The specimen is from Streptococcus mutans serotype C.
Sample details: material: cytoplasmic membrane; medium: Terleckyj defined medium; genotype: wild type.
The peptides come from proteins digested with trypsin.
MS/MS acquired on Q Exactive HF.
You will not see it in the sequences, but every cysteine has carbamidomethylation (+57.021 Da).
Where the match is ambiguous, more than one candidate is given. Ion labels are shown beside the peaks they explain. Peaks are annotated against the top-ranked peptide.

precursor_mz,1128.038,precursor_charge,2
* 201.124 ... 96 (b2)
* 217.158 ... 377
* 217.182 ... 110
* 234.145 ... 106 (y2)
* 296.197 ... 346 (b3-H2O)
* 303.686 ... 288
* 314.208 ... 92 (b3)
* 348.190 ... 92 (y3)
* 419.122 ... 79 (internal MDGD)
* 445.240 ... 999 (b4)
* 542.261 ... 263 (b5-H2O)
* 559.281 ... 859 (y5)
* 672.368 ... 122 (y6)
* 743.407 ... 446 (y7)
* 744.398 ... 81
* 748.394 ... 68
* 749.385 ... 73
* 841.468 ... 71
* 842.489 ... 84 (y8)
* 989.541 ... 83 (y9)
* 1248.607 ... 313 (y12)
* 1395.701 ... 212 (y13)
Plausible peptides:
1) ISIMDGDQFGSDFVAINPNSK	very strong, 99%
Theoretical neutral mass: 2254.0576 Da
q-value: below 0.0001
Source protein: Uncharacterized GST-like protein SMU_1296 (SMU_1296, Q8DTN7)
Neutral mass: 2254.061 Da
Order taken from the database: I1-S2, D5-Q8, G10-D12, N17-P18, S20-K21